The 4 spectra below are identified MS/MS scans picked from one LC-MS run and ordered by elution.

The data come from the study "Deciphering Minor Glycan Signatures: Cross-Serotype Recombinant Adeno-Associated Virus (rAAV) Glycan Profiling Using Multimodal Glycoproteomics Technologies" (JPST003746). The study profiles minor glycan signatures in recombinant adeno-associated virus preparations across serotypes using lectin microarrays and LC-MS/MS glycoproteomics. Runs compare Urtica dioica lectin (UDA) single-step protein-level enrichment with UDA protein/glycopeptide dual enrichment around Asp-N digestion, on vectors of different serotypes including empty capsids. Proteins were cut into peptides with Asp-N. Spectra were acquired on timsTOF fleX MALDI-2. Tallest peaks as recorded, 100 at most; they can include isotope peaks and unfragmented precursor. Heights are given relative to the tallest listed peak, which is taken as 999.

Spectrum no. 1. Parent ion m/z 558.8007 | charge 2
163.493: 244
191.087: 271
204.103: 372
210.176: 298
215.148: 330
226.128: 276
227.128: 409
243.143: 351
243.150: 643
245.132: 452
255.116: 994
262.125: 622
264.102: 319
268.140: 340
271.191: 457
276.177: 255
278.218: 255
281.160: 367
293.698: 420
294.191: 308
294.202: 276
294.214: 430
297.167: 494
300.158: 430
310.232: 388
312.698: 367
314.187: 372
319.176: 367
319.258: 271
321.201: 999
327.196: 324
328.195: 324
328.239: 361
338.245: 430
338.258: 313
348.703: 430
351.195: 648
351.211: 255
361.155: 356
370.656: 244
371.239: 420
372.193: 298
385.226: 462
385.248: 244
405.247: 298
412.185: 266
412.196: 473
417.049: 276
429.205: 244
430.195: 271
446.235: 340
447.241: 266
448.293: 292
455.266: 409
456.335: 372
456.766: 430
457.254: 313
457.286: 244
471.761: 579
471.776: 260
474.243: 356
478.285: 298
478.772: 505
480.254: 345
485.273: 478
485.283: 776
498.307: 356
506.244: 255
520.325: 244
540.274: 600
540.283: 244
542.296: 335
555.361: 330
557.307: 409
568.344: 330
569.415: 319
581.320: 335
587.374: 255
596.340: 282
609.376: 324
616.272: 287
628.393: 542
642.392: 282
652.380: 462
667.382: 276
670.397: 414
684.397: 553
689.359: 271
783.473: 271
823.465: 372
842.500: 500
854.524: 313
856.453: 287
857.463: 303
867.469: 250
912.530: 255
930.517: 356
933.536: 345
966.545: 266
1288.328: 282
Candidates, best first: {"DAKNKLEGLE": 0.90}
Chemical formula: C47H81N13O18
Share of listed intensity explained: 14%
Cleavages seen: 5 of 9
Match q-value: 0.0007
Peak labels:
- 540.274: b5-NH3+
- 485.273: b9++
- 652.380: b6-H2O+
- 300.158: y3-H2O+
- 456.766: y8-H2O++
- 670.397: b6+
- 930.517: y8+
- 457.254: y8-NH3++
- 857.463: b8+ iso1
- 856.453: b8+
- 642.392: a6+
- 412.185: b4-NH3+
- 912.530: y8-H2O+
- 429.205: b4+

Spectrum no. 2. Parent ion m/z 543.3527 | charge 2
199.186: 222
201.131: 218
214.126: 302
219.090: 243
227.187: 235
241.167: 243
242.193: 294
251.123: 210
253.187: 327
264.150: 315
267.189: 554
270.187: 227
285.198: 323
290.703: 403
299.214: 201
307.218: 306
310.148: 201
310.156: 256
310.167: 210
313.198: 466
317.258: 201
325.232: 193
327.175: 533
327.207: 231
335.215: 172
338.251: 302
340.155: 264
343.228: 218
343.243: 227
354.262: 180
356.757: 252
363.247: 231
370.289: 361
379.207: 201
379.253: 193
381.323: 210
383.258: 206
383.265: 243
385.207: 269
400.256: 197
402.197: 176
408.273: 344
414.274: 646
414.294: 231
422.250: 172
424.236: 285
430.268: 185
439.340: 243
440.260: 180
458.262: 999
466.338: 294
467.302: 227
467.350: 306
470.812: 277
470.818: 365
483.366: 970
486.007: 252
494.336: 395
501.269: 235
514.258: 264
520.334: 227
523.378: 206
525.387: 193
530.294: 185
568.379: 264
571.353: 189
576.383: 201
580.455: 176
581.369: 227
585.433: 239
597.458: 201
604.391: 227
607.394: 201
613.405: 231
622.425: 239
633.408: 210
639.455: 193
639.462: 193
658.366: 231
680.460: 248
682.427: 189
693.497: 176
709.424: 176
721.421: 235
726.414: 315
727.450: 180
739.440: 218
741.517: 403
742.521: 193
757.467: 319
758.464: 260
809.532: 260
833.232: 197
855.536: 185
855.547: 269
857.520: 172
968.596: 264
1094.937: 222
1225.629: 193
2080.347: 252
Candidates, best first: {"DTKLIKGVIV": 0.90}
Chemical formula: C50H92N12O14
Share of listed intensity explained: 11%
Cleavages seen: 5 of 9
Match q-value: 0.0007
Peak labels:
- 458.262: b4+
- 741.517: y7+
- 968.596: b9+
- 739.440: b7-NH3+
- 742.521: y7+ iso1
- 571.353: b5+
- 682.427: b6-NH3+
- 430.268: a4+
- 855.536: b8+

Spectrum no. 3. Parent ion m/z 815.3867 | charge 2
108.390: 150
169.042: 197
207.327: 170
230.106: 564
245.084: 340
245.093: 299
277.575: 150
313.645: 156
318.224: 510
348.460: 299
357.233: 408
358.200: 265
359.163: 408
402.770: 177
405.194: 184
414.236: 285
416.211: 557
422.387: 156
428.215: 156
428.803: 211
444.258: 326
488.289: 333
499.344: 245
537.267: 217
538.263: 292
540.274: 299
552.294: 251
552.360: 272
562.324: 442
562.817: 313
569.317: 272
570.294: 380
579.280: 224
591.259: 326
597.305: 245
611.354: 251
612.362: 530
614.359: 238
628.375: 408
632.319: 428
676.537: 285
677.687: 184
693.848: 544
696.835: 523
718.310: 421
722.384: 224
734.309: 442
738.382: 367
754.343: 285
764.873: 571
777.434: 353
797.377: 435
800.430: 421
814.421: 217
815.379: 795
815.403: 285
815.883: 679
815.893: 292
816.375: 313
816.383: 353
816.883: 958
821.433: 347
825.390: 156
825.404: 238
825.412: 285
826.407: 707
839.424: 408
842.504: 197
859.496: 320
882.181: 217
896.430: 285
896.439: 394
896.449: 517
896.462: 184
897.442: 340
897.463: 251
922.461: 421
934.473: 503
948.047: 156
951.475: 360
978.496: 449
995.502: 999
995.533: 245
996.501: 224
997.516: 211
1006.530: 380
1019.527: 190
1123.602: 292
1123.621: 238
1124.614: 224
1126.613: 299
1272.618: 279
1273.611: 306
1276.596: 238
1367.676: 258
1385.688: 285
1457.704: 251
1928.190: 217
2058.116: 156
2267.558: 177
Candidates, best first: {"DELC[+45.9877]KVASLRETYG": 0.90}
Peak labels:
- 995.502: y9+
- 815.379: parent++
- 815.883: parent++ iso1
- 896.449: y8+
- 978.496: y9-NH3+
- 734.309: b6+
- 738.382: y6+
- 816.383: parent++ iso2
- 1273.611: b11-NH3+
- 1123.602: y10+
- 825.412: y7+
- 1385.688: y12+
- 1272.618: y11+
- 1367.676: y12-H2O+
- 996.501: y9+ iso1
- 1124.614: y10+ iso1

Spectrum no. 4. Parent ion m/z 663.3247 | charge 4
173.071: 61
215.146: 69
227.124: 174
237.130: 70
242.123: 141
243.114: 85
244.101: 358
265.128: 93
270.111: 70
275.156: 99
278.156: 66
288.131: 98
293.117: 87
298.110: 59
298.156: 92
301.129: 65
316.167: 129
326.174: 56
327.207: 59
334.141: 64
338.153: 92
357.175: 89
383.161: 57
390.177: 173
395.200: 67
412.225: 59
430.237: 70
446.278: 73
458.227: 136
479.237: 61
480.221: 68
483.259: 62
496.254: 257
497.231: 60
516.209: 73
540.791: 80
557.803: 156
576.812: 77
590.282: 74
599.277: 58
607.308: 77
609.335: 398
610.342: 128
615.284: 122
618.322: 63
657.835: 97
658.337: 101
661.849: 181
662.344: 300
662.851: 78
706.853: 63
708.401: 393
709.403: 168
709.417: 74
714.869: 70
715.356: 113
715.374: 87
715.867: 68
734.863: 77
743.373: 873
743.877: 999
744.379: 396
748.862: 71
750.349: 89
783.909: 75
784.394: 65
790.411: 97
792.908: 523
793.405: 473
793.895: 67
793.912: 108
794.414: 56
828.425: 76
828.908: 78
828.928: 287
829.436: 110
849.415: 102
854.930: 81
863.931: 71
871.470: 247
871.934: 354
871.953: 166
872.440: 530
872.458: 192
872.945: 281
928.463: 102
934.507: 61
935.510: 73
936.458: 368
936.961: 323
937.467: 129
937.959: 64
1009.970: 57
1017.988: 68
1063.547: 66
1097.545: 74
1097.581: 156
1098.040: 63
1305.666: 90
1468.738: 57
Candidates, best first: {"DGALTGTYESAVGNAESRYVLTGRY": 0.99}
Chemical formula: C114H176N32O41
Share of listed intensity explained: 52%
Cleavages seen: 16 of 24
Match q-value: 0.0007
Peak labels:
- 743.877: y13++ iso1
- 743.373: y13++
- 792.908: y14++
- 793.405: y14++ iso1
- 609.335: y5+
- 744.379: y13++ iso2
- 708.401: y6+
- 936.458: y17++
- 936.961: y17++ iso1
- 496.254: y4+
- 871.470: y7+
- 872.458: y16++ iso1
- 709.403: y6+ iso1
- 871.953: y16++
- 557.803: y9++
- 1097.581: y9-NH3+
- 458.227: b5+
- 937.467: y17++ iso2
- 610.342: y5+ iso1
- 793.912: y14++ iso2
- 658.337: y11++ iso1
- 657.835: y11++
- 357.175: b4+
- 715.374: y12++ iso1
- 734.863: y13-NH3++
- 828.425: y15++
- 783.909: y14-H2O++
- 714.869: y12++
- 1017.988: y18++
- 395.200: y3+
- 784.394: y14-NH3++
- 497.231: b6-H2O+
- 1468.738: y13-NH3+
- 794.414: y14++ iso3